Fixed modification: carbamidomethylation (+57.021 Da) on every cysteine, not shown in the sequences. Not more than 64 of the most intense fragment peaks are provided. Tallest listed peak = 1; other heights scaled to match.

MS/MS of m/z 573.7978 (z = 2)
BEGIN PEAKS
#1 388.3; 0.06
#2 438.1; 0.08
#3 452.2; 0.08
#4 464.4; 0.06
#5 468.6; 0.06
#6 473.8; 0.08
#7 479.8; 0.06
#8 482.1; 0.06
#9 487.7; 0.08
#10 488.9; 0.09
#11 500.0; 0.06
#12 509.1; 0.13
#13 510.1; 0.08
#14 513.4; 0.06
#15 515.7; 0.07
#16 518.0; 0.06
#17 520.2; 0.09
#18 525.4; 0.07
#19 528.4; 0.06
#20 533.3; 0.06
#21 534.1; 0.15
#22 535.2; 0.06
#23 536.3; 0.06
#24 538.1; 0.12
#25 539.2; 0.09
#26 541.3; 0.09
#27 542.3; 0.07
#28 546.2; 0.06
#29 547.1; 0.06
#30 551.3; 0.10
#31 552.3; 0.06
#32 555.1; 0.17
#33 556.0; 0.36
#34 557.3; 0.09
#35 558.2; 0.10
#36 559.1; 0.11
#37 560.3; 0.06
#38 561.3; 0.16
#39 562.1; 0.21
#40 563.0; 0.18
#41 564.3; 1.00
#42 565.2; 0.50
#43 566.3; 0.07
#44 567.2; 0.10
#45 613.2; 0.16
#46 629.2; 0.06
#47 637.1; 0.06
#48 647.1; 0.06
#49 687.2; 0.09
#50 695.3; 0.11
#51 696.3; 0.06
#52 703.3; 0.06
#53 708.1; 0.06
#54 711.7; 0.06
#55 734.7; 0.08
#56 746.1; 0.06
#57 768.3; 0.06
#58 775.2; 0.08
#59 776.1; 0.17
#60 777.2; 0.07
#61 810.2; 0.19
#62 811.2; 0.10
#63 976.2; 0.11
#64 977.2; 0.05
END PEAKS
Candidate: GLSLEEIEEK - probable, 90%
Molecular formula: C49H83N11O20
Monoisotopic mass: 1145.5816 Da
Precursor error: -0.5 ppm
Cleavages seen: 2 of 9
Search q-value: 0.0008
From protein: Major facilitator superfamily (MFS) profile domain-containing protein (KP509_36G036200, A0A8T2QB18)
Location: 476-485
Protein's organism: Ceratopteris richardii
Residues the ladder does not order: G1-L2, S3-L4, E5-K10
Peak annotations: 488.9 is y8^2+, 564.3 is precursor-18^2+, 776.1 is y6, 777.2 is y6 isotope

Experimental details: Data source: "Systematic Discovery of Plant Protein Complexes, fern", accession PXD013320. Origin (species): Ceratopteris richardii. Recorded for this sample: run type: fraction series; material: frond extract; extract: native extract, size exclusion chromatography. Cleavage enzyme: trypsin. Instrument: Orbitrap Fusion. MS2 resolution: low (0.5 m/z tolerance).